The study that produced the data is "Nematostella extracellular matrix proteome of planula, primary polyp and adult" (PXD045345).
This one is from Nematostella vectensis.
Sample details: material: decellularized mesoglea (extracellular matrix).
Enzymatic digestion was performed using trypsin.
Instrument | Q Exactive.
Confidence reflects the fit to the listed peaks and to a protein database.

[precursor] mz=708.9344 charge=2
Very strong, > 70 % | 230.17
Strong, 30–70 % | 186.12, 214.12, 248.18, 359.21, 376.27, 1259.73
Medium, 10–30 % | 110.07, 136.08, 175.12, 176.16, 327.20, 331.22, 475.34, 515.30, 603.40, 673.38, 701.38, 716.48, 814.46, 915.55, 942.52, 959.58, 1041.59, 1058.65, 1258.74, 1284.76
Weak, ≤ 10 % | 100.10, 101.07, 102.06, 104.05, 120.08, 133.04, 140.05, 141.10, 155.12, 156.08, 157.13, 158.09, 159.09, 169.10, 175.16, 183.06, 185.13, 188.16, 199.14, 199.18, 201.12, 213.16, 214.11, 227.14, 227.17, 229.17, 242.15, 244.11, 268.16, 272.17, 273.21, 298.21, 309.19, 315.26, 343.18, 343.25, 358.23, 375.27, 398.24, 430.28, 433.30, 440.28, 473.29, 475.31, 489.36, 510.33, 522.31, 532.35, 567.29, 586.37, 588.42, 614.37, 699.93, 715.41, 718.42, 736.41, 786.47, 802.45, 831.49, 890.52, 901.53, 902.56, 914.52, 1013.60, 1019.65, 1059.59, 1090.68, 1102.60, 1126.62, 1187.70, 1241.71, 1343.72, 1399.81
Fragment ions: 376.27: y1 +K(tmt), 475.34: y2 +V, 603.40: y3 +Q, 716.48: y4 +L, 902.56: y5 +W, 959.58: y6 +G, 1058.65: y7 +V, 359.21: b1 +(tmt)-E, 515.30: b3 +VG, 701.38: b4 +W, 814.46: b5 +L, 942.52: b6 +Q, 1041.59: b7 +V, 586.37: y3-NH3, 331.22: a1, 430.28: a2, 673.38: a4, 786.47: a5, 914.52: a6, 1013.60: a7, 699.93: prec-H2O^2, 343.18: int(VGW), 101.07: imm Q, 102.06: imm E, 159.09: imm W, 230.17: whole tag
Interpretation: (tmt)-EVGWLQVK(tmt) [99%]
PTMs: a TMT 6/10/11-plex tag on the N-terminus and a TMT 6/10/11-plex tag on K8; Calculated mass: 1415.8542 Da; Explained intensity: 50%; Bonds covered: 7 of 7; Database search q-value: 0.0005; Organism: Nematostella vectensis; Observed mass: 1415.854 Da; Order not shown by the fragments: none